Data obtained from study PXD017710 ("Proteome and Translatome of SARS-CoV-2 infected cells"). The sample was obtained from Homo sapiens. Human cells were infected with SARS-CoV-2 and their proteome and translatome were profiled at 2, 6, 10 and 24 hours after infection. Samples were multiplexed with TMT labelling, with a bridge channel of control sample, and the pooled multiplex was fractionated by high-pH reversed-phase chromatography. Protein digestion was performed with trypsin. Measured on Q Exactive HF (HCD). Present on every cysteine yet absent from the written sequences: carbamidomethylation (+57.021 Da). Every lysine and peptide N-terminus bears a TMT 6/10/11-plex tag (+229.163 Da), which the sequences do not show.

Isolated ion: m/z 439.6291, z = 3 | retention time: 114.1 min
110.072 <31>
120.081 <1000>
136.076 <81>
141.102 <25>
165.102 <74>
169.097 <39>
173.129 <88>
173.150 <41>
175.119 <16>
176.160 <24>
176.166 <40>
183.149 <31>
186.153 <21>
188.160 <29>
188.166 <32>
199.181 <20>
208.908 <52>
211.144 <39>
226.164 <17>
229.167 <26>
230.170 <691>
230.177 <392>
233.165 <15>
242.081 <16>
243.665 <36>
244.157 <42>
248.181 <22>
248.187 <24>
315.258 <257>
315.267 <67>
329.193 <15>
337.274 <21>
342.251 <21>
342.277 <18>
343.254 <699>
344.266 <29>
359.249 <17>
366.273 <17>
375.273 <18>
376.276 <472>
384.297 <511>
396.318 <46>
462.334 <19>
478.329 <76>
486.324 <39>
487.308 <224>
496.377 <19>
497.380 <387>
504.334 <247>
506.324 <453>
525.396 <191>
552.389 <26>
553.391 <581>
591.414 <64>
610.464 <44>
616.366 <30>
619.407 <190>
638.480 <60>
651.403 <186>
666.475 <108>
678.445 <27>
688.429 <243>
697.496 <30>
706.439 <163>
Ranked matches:
1. IPLIFQK: high
Modified residues: only the fixed ones
Precursor mass error: +1.6 ppm
Bonds covered: 5 of 6
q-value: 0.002
Protein match: Rho GTPase-activating protein 18 (ARHGAP18, Q8N392)
Position in protein: 342-348
Protein's organism: Homo sapiens
Neutral mass: 1315.865 Da
Stretches of unproven order: P2-L3
Peak assignments: 376.276: y(1); 504.334: y(2); 651.403: y(3); 343.254: b(1); 553.391: b(3); 666.475: b(4); 359.249: y(1)-NH3; 486.324: y(2)-H2O; 487.308: y(2)-NH3; 244.157: y(2)-NH3++; 315.258: a(1); 525.396: a(3); 638.480: a(4); 183.149: internal PL-CO; 211.144: internal PL; 120.081: Imm-F; 230.170: cleaved tag